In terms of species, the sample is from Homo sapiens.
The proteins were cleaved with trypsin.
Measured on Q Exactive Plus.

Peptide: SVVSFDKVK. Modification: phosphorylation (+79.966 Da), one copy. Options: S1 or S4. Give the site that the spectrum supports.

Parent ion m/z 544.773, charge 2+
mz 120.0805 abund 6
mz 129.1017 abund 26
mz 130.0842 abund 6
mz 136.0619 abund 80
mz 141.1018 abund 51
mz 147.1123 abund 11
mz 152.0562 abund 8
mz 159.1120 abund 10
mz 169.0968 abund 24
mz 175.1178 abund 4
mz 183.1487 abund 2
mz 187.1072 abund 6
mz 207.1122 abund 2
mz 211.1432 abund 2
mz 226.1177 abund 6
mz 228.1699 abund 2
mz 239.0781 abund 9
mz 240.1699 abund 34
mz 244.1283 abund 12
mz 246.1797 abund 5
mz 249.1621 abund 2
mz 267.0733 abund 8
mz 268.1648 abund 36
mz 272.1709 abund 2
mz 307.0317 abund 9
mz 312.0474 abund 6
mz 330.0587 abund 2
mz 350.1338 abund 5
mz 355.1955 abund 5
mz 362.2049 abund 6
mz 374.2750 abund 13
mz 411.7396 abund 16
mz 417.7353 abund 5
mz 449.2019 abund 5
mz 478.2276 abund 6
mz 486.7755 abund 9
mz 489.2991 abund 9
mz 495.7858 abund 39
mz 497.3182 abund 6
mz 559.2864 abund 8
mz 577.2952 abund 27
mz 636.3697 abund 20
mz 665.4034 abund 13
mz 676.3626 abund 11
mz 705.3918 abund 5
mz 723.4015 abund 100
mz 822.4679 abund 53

S1 accounts for y7^2+ at 411.7396, y6 at 723.4015 and y7 at 822.4679, which S4 cannot do. The peptide is S[+79.9663]VVSFDKVK, with the modification on S1.

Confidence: confident, 99%
Fragment assignments:
* 120.08 = imm(F)
* 129.10 = y1-H2O
* 130.08 = y1-NH3
* 147.11 = y1
* 159.11 = int VS-CO
* 169.10 = b2-H3PO4
* 187.11 = int VS
* 228.17 = y2-H2O
* 239.08 = a2
* 244.13 = int DK
* 246.18 = y2
* 267.07 = b2
* 268.16 = b3-H3PO4
* 350.13 = int SFD
* 355.20 = b4-H3PO4
* 362.20 = y6^2+
* 374.28 = y3
* 411.74 = y7^2+
* 449.20 = int VSFD
* 478.23 = int SFDK
* 489.30 = y4
* 495.79 = parent-H3PO4^2+
* 636.37 = y5
* 705.39 = y6-H2O
* 723.40 = y6
* 822.47 = y7